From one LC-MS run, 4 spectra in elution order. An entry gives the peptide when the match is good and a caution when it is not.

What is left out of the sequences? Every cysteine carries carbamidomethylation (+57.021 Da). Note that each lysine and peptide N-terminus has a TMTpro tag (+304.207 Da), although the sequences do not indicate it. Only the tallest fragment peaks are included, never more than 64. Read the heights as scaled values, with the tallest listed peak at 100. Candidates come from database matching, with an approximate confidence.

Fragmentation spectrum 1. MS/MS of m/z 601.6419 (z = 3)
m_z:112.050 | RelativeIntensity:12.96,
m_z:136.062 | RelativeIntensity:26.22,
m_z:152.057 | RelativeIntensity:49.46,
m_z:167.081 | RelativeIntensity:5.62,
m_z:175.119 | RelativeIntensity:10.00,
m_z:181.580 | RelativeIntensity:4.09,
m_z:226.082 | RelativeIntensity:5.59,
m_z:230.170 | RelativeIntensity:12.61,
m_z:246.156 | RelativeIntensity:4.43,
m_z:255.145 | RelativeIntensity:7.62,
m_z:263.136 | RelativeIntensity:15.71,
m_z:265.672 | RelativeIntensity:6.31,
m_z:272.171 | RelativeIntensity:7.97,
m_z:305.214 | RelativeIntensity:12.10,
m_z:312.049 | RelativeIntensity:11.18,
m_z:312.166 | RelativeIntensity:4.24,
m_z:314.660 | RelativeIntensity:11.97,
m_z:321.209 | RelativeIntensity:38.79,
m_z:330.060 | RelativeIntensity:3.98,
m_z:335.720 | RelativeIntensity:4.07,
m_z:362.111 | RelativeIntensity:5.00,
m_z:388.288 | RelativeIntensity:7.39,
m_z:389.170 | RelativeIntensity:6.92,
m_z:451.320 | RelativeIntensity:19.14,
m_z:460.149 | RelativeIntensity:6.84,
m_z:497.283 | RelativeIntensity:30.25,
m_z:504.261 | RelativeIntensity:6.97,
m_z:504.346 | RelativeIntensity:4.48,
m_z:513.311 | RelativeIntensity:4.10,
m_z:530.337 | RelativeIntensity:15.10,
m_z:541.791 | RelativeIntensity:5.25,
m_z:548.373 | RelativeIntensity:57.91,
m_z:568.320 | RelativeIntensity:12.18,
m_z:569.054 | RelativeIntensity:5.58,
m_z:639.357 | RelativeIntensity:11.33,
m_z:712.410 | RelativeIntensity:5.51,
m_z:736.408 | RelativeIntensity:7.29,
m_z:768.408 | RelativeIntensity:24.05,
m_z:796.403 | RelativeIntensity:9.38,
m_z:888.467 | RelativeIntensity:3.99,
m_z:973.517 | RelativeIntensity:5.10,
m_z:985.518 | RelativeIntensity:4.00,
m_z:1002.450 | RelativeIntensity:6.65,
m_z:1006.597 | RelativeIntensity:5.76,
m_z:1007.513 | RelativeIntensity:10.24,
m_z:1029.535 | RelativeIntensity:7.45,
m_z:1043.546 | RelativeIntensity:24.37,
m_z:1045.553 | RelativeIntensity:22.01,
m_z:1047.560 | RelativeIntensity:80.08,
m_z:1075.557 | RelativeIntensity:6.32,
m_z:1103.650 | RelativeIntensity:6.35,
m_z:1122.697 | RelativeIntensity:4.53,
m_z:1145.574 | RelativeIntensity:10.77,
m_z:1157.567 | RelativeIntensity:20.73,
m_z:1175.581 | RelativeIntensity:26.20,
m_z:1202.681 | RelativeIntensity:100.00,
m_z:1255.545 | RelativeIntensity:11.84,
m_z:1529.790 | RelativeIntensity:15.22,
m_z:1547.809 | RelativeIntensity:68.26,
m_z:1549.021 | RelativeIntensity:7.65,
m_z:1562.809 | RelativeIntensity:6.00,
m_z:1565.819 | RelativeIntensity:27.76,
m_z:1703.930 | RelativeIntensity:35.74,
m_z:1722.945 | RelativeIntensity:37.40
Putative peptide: RS[Phospho]PAPCSDPK
Probability correct: 0.90
Interpreted peaks:
m_z:112.050 | RelativeIntensity:12.96 | annotation:?,
m_z:136.062 | RelativeIntensity:26.22 | annotation:?,
m_z:152.057 | RelativeIntensity:49.46 | annotation:?,
m_z:167.081 | RelativeIntensity:5.62 | annotation:?,
m_z:175.119 | RelativeIntensity:10.00 | annotation:?,
m_z:181.580 | RelativeIntensity:4.09 | annotation:?,
m_z:226.082 | RelativeIntensity:5.59 | annotation:?,
m_z:230.170 | RelativeIntensity:12.61 | annotation:?,
m_z:246.156 | RelativeIntensity:4.43 | annotation:?,
m_z:255.145 | RelativeIntensity:7.62 | annotation:?,
m_z:263.136 | RelativeIntensity:15.71 | annotation:?,
m_z:265.672 | RelativeIntensity:6.31 | annotation:b2-H3PO4++,
m_z:272.171 | RelativeIntensity:7.97 | annotation:?,
m_z:305.214 | RelativeIntensity:12.10 | annotation:whole tag,
m_z:312.049 | RelativeIntensity:11.18 | annotation:?,
m_z:312.166 | RelativeIntensity:4.24 | annotation:?,
m_z:314.660 | RelativeIntensity:11.97 | annotation:b2++,
m_z:321.209 | RelativeIntensity:38.79 | annotation:?,
m_z:330.060 | RelativeIntensity:3.98 | annotation:?,
m_z:335.720 | RelativeIntensity:4.07 | annotation:?,
m_z:362.111 | RelativeIntensity:5.00 | annotation:?,
m_z:388.288 | RelativeIntensity:7.39 | annotation:?,
m_z:389.170 | RelativeIntensity:6.92 | annotation:?,
m_z:451.320 | RelativeIntensity:19.14 | annotation:y1,
m_z:460.149 | RelativeIntensity:6.84 | annotation:?,
m_z:497.283 | RelativeIntensity:30.25 | annotation:?,
m_z:504.261 | RelativeIntensity:6.97 | annotation:y6++,
m_z:504.346 | RelativeIntensity:4.48 | annotation:?,
m_z:513.311 | RelativeIntensity:4.10 | annotation:?,
m_z:530.337 | RelativeIntensity:15.10 | annotation:b2-H3PO4,
m_z:541.791 | RelativeIntensity:5.25 | annotation:?,
m_z:548.373 | RelativeIntensity:57.91 | annotation:y2,
m_z:568.320 | RelativeIntensity:12.18 | annotation:?,
m_z:569.054 | RelativeIntensity:5.58 | annotation:?,
m_z:639.357 | RelativeIntensity:11.33 | annotation:?,
m_z:712.410 | RelativeIntensity:5.51 | annotation:?,
m_z:736.408 | RelativeIntensity:7.29 | annotation:?,
m_z:768.408 | RelativeIntensity:24.05 | annotation:a4,
m_z:796.403 | RelativeIntensity:9.38 | annotation:b4,
m_z:888.467 | RelativeIntensity:3.99 | annotation:?,
m_z:973.517 | RelativeIntensity:5.10 | annotation:?,
m_z:985.518 | RelativeIntensity:4.00 | annotation:?,
m_z:1002.450 | RelativeIntensity:6.65 | annotation:?,
m_z:1006.597 | RelativeIntensity:5.76 | annotation:?,
m_z:1007.513 | RelativeIntensity:10.24 | annotation:y6,
m_z:1029.535 | RelativeIntensity:7.45 | annotation:?,
m_z:1043.546 | RelativeIntensity:24.37 | annotation:?,
m_z:1045.553 | RelativeIntensity:22.01 | annotation:?,
m_z:1047.560 | RelativeIntensity:80.08 | annotation:?,
m_z:1075.557 | RelativeIntensity:6.32 | annotation:?,
m_z:1103.650 | RelativeIntensity:6.35 | annotation:?,
m_z:1122.697 | RelativeIntensity:4.53 | annotation:?,
m_z:1145.574 | RelativeIntensity:10.77 | annotation:?,
m_z:1157.567 | RelativeIntensity:20.73 | annotation:b8-H3PO4,
m_z:1175.581 | RelativeIntensity:26.20 | annotation:?,
m_z:1202.681 | RelativeIntensity:100.00 | annotation:?,
m_z:1255.545 | RelativeIntensity:11.84 | annotation:b8,
m_z:1529.790 | RelativeIntensity:15.22 | annotation:?,
m_z:1547.809 | RelativeIntensity:68.26 | annotation:?,
m_z:1549.021 | RelativeIntensity:7.65 | annotation:?,
m_z:1562.809 | RelativeIntensity:6.00 | annotation:?,
m_z:1565.819 | RelativeIntensity:27.76 | annotation:?,
m_z:1703.930 | RelativeIntensity:35.74 | annotation:?,
m_z:1722.945 | RelativeIntensity:37.40 | annotation:?

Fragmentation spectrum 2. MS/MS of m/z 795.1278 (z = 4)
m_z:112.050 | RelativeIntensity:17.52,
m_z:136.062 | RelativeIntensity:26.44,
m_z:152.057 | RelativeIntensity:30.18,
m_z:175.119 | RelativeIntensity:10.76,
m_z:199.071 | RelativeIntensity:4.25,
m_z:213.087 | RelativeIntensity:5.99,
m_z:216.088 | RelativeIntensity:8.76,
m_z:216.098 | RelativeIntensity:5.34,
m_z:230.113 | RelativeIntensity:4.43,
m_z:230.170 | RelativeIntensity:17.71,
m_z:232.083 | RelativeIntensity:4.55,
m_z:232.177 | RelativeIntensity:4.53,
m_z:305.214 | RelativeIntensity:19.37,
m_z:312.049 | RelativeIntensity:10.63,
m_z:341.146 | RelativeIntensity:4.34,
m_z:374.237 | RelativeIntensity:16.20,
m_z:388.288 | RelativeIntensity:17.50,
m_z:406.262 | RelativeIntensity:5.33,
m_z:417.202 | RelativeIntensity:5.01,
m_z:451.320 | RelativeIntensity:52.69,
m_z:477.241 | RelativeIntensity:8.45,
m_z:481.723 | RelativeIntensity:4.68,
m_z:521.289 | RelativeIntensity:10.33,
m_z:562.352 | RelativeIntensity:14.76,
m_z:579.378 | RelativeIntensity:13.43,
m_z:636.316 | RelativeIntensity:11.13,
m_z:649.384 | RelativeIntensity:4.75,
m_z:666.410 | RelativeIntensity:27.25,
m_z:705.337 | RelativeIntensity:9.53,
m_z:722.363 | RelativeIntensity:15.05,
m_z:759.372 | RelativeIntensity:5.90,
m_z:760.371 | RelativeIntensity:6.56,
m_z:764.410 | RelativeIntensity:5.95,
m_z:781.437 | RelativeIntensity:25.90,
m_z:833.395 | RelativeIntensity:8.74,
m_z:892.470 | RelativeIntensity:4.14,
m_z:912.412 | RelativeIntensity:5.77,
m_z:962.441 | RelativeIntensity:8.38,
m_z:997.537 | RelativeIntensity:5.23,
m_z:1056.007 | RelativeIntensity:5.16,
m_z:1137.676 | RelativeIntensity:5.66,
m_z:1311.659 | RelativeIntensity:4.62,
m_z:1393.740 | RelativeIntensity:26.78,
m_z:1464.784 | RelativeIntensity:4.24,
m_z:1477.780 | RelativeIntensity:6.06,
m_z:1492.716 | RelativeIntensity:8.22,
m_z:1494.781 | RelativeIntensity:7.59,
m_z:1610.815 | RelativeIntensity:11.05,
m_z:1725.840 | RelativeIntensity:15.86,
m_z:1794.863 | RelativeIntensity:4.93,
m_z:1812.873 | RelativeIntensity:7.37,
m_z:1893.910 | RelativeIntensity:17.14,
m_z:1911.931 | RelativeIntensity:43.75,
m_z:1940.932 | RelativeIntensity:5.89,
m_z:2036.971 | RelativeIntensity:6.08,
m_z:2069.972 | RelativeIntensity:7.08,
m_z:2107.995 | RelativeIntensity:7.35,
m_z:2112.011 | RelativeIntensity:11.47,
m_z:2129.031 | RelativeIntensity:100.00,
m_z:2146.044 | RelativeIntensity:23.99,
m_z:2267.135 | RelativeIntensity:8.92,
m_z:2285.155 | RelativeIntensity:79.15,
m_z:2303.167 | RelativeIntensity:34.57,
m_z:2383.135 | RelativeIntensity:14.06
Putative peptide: TDDS[Phospho]QEKTDDSQETQDSQK
Probability correct: 0.99
Interpreted peaks:
m_z:112.050 | RelativeIntensity:17.52 | annotation:?,
m_z:136.062 | RelativeIntensity:26.44 | annotation:?,
m_z:152.057 | RelativeIntensity:30.18 | annotation:?,
m_z:175.119 | RelativeIntensity:10.76 | annotation:?,
m_z:199.071 | RelativeIntensity:4.25 | annotation:?,
m_z:213.087 | RelativeIntensity:5.99 | annotation:?,
m_z:216.088 | RelativeIntensity:8.76 | annotation:?,
m_z:216.098 | RelativeIntensity:5.34 | annotation:?,
m_z:230.113 | RelativeIntensity:4.43 | annotation:?,
m_z:230.170 | RelativeIntensity:17.71 | annotation:?,
m_z:232.083 | RelativeIntensity:4.55 | annotation:?,
m_z:232.177 | RelativeIntensity:4.53 | annotation:?,
m_z:305.214 | RelativeIntensity:19.37 | annotation:whole tag,
m_z:312.049 | RelativeIntensity:10.63 | annotation:?,
m_z:341.146 | RelativeIntensity:4.34 | annotation:?,
m_z:374.237 | RelativeIntensity:16.20 | annotation:?,
m_z:388.288 | RelativeIntensity:17.50 | annotation:?,
m_z:406.262 | RelativeIntensity:5.33 | annotation:b1,
m_z:417.202 | RelativeIntensity:5.01 | annotation:?,
m_z:451.320 | RelativeIntensity:52.69 | annotation:y1,
m_z:477.241 | RelativeIntensity:8.45 | annotation:?,
m_z:481.723 | RelativeIntensity:4.68 | annotation:?,
m_z:521.289 | RelativeIntensity:10.33 | annotation:b2,
m_z:562.352 | RelativeIntensity:14.76 | annotation:y2-NH3,
m_z:579.378 | RelativeIntensity:13.43 | annotation:y2,
m_z:636.316 | RelativeIntensity:11.13 | annotation:b3,
m_z:649.384 | RelativeIntensity:4.75 | annotation:y3-NH3,
m_z:666.410 | RelativeIntensity:27.25 | annotation:y3,
m_z:705.337 | RelativeIntensity:9.53 | annotation:b4-H3PO4,
m_z:722.363 | RelativeIntensity:15.05 | annotation:?,
m_z:759.372 | RelativeIntensity:5.90 | annotation:?,
m_z:760.371 | RelativeIntensity:6.56 | annotation:?,
m_z:764.410 | RelativeIntensity:5.95 | annotation:y4-NH3,
m_z:781.437 | RelativeIntensity:25.90 | annotation:y4,
m_z:833.395 | RelativeIntensity:8.74 | annotation:b5-H3PO4,
m_z:892.470 | RelativeIntensity:4.14 | annotation:y5-NH3,
m_z:912.412 | RelativeIntensity:5.77 | annotation:b10++,
m_z:962.441 | RelativeIntensity:8.38 | annotation:b6-H3PO4,
m_z:997.537 | RelativeIntensity:5.23 | annotation:?,
m_z:1056.007 | RelativeIntensity:5.16 | annotation:?,
m_z:1137.676 | RelativeIntensity:5.66 | annotation:?,
m_z:1311.659 | RelativeIntensity:4.62 | annotation:?,
m_z:1393.740 | RelativeIntensity:26.78 | annotation:?,
m_z:1464.784 | RelativeIntensity:4.24 | annotation:?,
m_z:1477.780 | RelativeIntensity:6.06 | annotation:?,
m_z:1492.716 | RelativeIntensity:8.22 | annotation:b7,
m_z:1494.781 | RelativeIntensity:7.59 | annotation:?,
m_z:1610.815 | RelativeIntensity:11.05 | annotation:b9-H3PO4,
m_z:1725.840 | RelativeIntensity:15.86 | annotation:b10-H3PO4,
m_z:1794.863 | RelativeIntensity:4.93 | annotation:?,
m_z:1812.873 | RelativeIntensity:7.37 | annotation:b11-H3PO4,
m_z:1893.910 | RelativeIntensity:17.14 | annotation:?,
m_z:1911.931 | RelativeIntensity:43.75 | annotation:?,
m_z:1940.932 | RelativeIntensity:5.89 | annotation:b12-H3PO4,
m_z:2036.971 | RelativeIntensity:6.08 | annotation:?,
m_z:2069.972 | RelativeIntensity:7.08 | annotation:b13-H3PO4,
m_z:2107.995 | RelativeIntensity:7.35 | annotation:?,
m_z:2112.011 | RelativeIntensity:11.47 | annotation:?,
m_z:2129.031 | RelativeIntensity:100.00 | annotation:?,
m_z:2146.044 | RelativeIntensity:23.99 | annotation:?,
m_z:2267.135 | RelativeIntensity:8.92 | annotation:?,
m_z:2285.155 | RelativeIntensity:79.15 | annotation:?,
m_z:2303.167 | RelativeIntensity:34.57 | annotation:?,
m_z:2383.135 | RelativeIntensity:14.06 | annotation:?

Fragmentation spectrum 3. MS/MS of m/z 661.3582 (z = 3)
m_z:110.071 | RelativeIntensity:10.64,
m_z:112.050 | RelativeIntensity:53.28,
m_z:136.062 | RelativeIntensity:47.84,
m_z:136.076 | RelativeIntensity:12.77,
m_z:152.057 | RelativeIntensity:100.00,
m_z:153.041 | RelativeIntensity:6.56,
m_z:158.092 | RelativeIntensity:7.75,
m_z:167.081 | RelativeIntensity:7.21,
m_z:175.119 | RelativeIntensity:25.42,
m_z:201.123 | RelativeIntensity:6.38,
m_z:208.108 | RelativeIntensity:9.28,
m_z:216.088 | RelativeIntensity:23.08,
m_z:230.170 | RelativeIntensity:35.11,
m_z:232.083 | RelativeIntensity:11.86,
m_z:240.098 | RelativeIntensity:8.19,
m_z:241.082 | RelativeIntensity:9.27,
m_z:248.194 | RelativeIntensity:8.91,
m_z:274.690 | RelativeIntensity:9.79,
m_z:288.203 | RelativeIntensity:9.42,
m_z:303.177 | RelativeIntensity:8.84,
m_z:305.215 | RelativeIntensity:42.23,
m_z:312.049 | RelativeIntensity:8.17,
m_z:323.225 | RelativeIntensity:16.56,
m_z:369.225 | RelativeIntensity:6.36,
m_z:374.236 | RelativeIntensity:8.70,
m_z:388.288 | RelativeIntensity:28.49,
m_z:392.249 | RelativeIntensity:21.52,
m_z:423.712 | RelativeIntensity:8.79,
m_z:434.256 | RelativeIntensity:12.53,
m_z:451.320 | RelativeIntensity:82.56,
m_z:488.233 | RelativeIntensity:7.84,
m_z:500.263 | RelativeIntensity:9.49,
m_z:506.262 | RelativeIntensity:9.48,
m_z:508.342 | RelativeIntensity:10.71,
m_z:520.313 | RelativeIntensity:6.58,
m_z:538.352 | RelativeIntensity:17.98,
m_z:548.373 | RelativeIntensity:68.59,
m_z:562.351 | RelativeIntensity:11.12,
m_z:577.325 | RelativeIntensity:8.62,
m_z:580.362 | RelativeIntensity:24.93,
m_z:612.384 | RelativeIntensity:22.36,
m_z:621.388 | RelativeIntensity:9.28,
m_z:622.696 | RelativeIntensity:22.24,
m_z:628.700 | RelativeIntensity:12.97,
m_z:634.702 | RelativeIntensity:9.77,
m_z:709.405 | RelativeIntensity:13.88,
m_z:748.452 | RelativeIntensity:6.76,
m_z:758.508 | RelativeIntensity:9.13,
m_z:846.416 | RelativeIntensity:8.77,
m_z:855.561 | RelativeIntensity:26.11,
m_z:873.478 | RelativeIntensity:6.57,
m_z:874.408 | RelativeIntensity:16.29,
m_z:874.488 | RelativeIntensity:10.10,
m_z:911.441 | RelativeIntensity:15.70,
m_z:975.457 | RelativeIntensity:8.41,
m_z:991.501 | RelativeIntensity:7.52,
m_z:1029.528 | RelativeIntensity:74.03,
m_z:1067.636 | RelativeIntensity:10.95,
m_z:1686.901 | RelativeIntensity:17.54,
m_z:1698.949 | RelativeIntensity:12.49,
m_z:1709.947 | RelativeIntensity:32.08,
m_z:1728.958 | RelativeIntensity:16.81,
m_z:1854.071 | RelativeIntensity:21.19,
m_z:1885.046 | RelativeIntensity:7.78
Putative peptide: GREPESS[Phospho]PPLPK
Probability correct: 0.70
Could also be: GREPES[Phospho]SPPLPK (confidence 0.20)
Interpreted peaks (best match):
m_z:110.071 | RelativeIntensity:10.64 | annotation:?,
m_z:112.050 | RelativeIntensity:53.28 | annotation:?,
m_z:136.062 | RelativeIntensity:47.84 | annotation:?,
m_z:136.076 | RelativeIntensity:12.77 | annotation:?,
m_z:152.057 | RelativeIntensity:100.00 | annotation:?,
m_z:153.041 | RelativeIntensity:6.56 | annotation:?,
m_z:158.092 | RelativeIntensity:7.75 | annotation:?,
m_z:167.081 | RelativeIntensity:7.21 | annotation:?,
m_z:175.119 | RelativeIntensity:25.42 | annotation:?,
m_z:201.123 | RelativeIntensity:6.38 | annotation:?,
m_z:208.108 | RelativeIntensity:9.28 | annotation:?,
m_z:216.088 | RelativeIntensity:23.08 | annotation:?,
m_z:230.170 | RelativeIntensity:35.11 | annotation:?,
m_z:232.083 | RelativeIntensity:11.86 | annotation:?,
m_z:240.098 | RelativeIntensity:8.19 | annotation:?,
m_z:241.082 | RelativeIntensity:9.27 | annotation:?,
m_z:248.194 | RelativeIntensity:8.91 | annotation:?,
m_z:274.690 | RelativeIntensity:9.79 | annotation:y2++,
m_z:288.203 | RelativeIntensity:9.42 | annotation:?,
m_z:303.177 | RelativeIntensity:8.84 | annotation:?,
m_z:305.215 | RelativeIntensity:42.23 | annotation:whole tag,
m_z:312.049 | RelativeIntensity:8.17 | annotation:?,
m_z:323.225 | RelativeIntensity:16.56 | annotation:?,
m_z:369.225 | RelativeIntensity:6.36 | annotation:?,
m_z:374.236 | RelativeIntensity:8.70 | annotation:?,
m_z:388.288 | RelativeIntensity:28.49 | annotation:?,
m_z:392.249 | RelativeIntensity:21.52 | annotation:?,
m_z:423.712 | RelativeIntensity:8.79 | annotation:?,
m_z:434.256 | RelativeIntensity:12.53 | annotation:?,
m_z:451.320 | RelativeIntensity:82.56 | annotation:y1,
m_z:488.233 | RelativeIntensity:7.84 | annotation:?,
m_z:500.263 | RelativeIntensity:9.49 | annotation:?,
m_z:506.262 | RelativeIntensity:9.48 | annotation:?,
m_z:508.342 | RelativeIntensity:10.71 | annotation:?,
m_z:520.313 | RelativeIntensity:6.58 | annotation:?,
m_z:538.352 | RelativeIntensity:17.98 | annotation:?,
m_z:548.373 | RelativeIntensity:68.59 | annotation:y2,
m_z:562.351 | RelativeIntensity:11.12 | annotation:?,
m_z:577.325 | RelativeIntensity:8.62 | annotation:?,
m_z:580.362 | RelativeIntensity:24.93 | annotation:?,
m_z:612.384 | RelativeIntensity:22.36 | annotation:?,
m_z:621.388 | RelativeIntensity:9.28 | annotation:?,
m_z:622.696 | RelativeIntensity:22.24 | annotation:?,
m_z:628.700 | RelativeIntensity:12.97 | annotation:precursor-H3PO4+++,
m_z:634.702 | RelativeIntensity:9.77 | annotation:?,
m_z:709.405 | RelativeIntensity:13.88 | annotation:?,
m_z:748.452 | RelativeIntensity:6.76 | annotation:?,
m_z:758.508 | RelativeIntensity:9.13 | annotation:y4,
m_z:846.416 | RelativeIntensity:8.77 | annotation:?,
m_z:855.561 | RelativeIntensity:26.11 | annotation:y5,
m_z:873.478 | RelativeIntensity:6.57 | annotation:b5,
m_z:874.408 | RelativeIntensity:16.29 | annotation:?,
m_z:874.488 | RelativeIntensity:10.10 | annotation:?,
m_z:911.441 | RelativeIntensity:15.70 | annotation:?,
m_z:975.457 | RelativeIntensity:8.41 | annotation:?,
m_z:991.501 | RelativeIntensity:7.52 | annotation:?,
m_z:1029.528 | RelativeIntensity:74.03 | annotation:b7-H3PO4,
m_z:1067.636 | RelativeIntensity:10.95 | annotation:?,
m_z:1686.901 | RelativeIntensity:17.54 | annotation:?,
m_z:1698.949 | RelativeIntensity:12.49 | annotation:?,
m_z:1709.947 | RelativeIntensity:32.08 | annotation:?,
m_z:1728.958 | RelativeIntensity:16.81 | annotation:?,
m_z:1854.071 | RelativeIntensity:21.19 | annotation:?,
m_z:1885.046 | RelativeIntensity:7.78 | annotation:?

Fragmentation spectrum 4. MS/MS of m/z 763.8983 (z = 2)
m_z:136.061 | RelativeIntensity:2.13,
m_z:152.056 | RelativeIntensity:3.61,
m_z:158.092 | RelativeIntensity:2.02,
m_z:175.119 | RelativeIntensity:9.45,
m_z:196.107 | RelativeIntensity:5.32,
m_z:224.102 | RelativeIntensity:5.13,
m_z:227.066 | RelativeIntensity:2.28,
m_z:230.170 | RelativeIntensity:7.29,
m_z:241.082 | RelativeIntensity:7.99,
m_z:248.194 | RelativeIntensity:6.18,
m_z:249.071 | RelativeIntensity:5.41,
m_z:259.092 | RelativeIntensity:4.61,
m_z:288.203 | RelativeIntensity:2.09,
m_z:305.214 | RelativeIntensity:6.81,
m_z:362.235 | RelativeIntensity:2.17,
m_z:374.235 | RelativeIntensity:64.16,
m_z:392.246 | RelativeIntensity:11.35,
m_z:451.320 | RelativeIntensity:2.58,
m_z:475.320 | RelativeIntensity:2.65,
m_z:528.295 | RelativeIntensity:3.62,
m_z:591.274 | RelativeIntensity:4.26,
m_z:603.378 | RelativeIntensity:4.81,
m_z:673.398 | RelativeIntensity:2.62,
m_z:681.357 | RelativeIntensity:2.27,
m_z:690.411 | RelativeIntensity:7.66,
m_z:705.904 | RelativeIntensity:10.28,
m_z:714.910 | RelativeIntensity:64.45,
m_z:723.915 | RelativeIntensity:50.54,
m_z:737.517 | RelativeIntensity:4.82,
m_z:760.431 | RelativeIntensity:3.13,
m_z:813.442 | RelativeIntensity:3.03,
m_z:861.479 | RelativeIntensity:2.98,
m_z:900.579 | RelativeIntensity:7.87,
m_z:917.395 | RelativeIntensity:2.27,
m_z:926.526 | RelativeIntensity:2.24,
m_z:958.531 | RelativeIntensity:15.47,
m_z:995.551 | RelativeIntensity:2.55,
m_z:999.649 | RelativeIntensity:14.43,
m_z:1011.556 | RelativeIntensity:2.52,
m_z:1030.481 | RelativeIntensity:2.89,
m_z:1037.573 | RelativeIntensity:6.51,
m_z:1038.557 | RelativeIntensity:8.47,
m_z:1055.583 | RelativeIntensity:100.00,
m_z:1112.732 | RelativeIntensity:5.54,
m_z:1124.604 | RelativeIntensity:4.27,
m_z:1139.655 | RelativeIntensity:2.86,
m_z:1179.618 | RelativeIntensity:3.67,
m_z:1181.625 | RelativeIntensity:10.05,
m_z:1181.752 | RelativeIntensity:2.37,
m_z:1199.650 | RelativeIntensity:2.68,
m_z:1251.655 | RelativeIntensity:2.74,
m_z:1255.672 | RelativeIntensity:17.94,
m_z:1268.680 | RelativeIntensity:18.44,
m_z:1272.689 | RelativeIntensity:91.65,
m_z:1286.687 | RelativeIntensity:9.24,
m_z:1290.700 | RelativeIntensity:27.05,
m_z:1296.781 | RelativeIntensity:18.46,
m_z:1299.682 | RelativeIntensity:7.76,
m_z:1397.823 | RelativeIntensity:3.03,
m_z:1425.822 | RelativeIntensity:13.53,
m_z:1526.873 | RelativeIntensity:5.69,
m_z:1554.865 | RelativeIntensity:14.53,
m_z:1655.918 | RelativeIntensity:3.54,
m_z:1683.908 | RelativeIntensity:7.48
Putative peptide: S[Phospho]PPTSGLQSLR
Probability correct: 0.99
Interpreted peaks:
m_z:136.061 | RelativeIntensity:2.13 | annotation:?,
m_z:152.056 | RelativeIntensity:3.61 | annotation:?,
m_z:158.092 | RelativeIntensity:2.02 | annotation:y1-NH3,
m_z:175.119 | RelativeIntensity:9.45 | annotation:y1,
m_z:196.107 | RelativeIntensity:5.32 | annotation:?,
m_z:224.102 | RelativeIntensity:5.13 | annotation:?,
m_z:227.066 | RelativeIntensity:2.28 | annotation:?,
m_z:230.170 | RelativeIntensity:7.29 | annotation:?,
m_z:241.082 | RelativeIntensity:7.99 | annotation:?,
m_z:248.194 | RelativeIntensity:6.18 | annotation:?,
m_z:249.071 | RelativeIntensity:5.41 | annotation:?,
m_z:259.092 | RelativeIntensity:4.61 | annotation:?,
m_z:288.203 | RelativeIntensity:2.09 | annotation:y2,
m_z:305.214 | RelativeIntensity:6.81 | annotation:whole tag,
m_z:362.235 | RelativeIntensity:2.17 | annotation:?,
m_z:374.235 | RelativeIntensity:64.16 | annotation:?,
m_z:392.246 | RelativeIntensity:11.35 | annotation:?,
m_z:451.320 | RelativeIntensity:2.58 | annotation:?,
m_z:475.320 | RelativeIntensity:2.65 | annotation:?,
m_z:528.295 | RelativeIntensity:3.62 | annotation:y10++,
m_z:591.274 | RelativeIntensity:4.26 | annotation:?,
m_z:603.378 | RelativeIntensity:4.81 | annotation:?,
m_z:673.398 | RelativeIntensity:2.62 | annotation:y6,
m_z:681.357 | RelativeIntensity:2.27 | annotation:?,
m_z:690.411 | RelativeIntensity:7.66 | annotation:?,
m_z:705.904 | RelativeIntensity:10.28 | annotation:?,
m_z:714.910 | RelativeIntensity:64.45 | annotation:precursor-H3PO4++,
m_z:723.915 | RelativeIntensity:50.54 | annotation:?,
m_z:737.517 | RelativeIntensity:4.82 | annotation:?,
m_z:760.431 | RelativeIntensity:3.13 | annotation:y7,
m_z:813.442 | RelativeIntensity:3.03 | annotation:b6-H3PO4,
m_z:861.479 | RelativeIntensity:2.98 | annotation:y8,
m_z:900.579 | RelativeIntensity:7.87 | annotation:?,
m_z:917.395 | RelativeIntensity:2.27 | annotation:?,
m_z:926.526 | RelativeIntensity:2.24 | annotation:b7-H3PO4,
m_z:958.531 | RelativeIntensity:15.47 | annotation:y9,
m_z:995.551 | RelativeIntensity:2.55 | annotation:?,
m_z:999.649 | RelativeIntensity:14.43 | annotation:?,
m_z:1011.556 | RelativeIntensity:2.52 | annotation:?,
m_z:1030.481 | RelativeIntensity:2.89 | annotation:?,
m_z:1037.573 | RelativeIntensity:6.51 | annotation:y10-H2O,
m_z:1038.557 | RelativeIntensity:8.47 | annotation:y10-NH3,
m_z:1055.583 | RelativeIntensity:100.00 | annotation:y10,
m_z:1112.732 | RelativeIntensity:5.54 | annotation:?,
m_z:1124.604 | RelativeIntensity:4.27 | annotation:?,
m_z:1139.655 | RelativeIntensity:2.86 | annotation:?,
m_z:1179.618 | RelativeIntensity:3.67 | annotation:?,
m_z:1181.625 | RelativeIntensity:10.05 | annotation:?,
m_z:1181.752 | RelativeIntensity:2.37 | annotation:?,
m_z:1199.650 | RelativeIntensity:2.68 | annotation:?,
m_z:1251.655 | RelativeIntensity:2.74 | annotation:?,
m_z:1255.672 | RelativeIntensity:17.94 | annotation:?,
m_z:1268.680 | RelativeIntensity:18.44 | annotation:?,
m_z:1272.689 | RelativeIntensity:91.65 | annotation:?,
m_z:1286.687 | RelativeIntensity:9.24 | annotation:?,
m_z:1290.700 | RelativeIntensity:27.05 | annotation:?,
m_z:1296.781 | RelativeIntensity:18.46 | annotation:?,
m_z:1299.682 | RelativeIntensity:7.76 | annotation:?,
m_z:1397.823 | RelativeIntensity:3.03 | annotation:?,
m_z:1425.822 | RelativeIntensity:13.53 | annotation:?,
m_z:1526.873 | RelativeIntensity:5.69 | annotation:?,
m_z:1554.865 | RelativeIntensity:14.53 | annotation:?,
m_z:1655.918 | RelativeIntensity:3.54 | annotation:?,
m_z:1683.908 | RelativeIntensity:7.48 | annotation:?

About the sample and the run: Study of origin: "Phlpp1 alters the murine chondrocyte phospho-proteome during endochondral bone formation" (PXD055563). Organism of origin: Mus musculus. Conditions of this sample: material: chondrocytes; extract: phosphopeptide enriched (Fe-NTA); fraction: 06. Enzymatic digestion was performed using trypsin. MS used: Orbitrap Fusion Lumos.